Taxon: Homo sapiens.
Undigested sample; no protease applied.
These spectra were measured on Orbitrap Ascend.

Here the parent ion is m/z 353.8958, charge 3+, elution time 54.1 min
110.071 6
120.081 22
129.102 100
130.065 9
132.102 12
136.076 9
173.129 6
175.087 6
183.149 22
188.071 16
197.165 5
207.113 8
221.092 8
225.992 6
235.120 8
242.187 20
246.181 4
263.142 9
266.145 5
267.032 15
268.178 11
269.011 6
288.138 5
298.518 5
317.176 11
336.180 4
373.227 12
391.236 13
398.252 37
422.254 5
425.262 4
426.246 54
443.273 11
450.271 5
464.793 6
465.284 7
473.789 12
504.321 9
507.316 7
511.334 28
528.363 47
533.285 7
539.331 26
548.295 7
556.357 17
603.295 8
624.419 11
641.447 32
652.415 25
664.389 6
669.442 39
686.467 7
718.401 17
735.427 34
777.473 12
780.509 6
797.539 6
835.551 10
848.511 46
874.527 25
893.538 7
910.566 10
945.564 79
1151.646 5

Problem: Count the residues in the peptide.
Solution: Its length is 9 residues.

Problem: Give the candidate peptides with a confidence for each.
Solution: KRSAILKMI
Probability: 0.99
Lower-ranked matches: none found

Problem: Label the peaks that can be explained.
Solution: 132.10 -> y1 +I, 263.14 -> y2 +M, 391.24 -> y3 +K, 504.32 -> y4 +L, 443.27 -> b4, 556.36 -> b5 +I, 669.44 -> b6 +L, 797.54 -> b7 +K, 464.79 -> b8++ +M, 373.23 -> y3-H2O, 268.18 -> b2-NH3, 425.26 -> b4-H2O, 426.25 -> b4-NH3, 539.33 -> b5-NH3, 652.42 -> b6-NH3, 780.51 -> b7-NH3, 910.57 -> b8-H2O, 528.36 -> a5, 641.45 -> a6

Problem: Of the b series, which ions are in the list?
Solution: b4, b5, b6, b7 and b8.

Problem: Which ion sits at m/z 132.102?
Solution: The signal at m/z 132.102 is annotated y1: the last residue (I), charge 1+.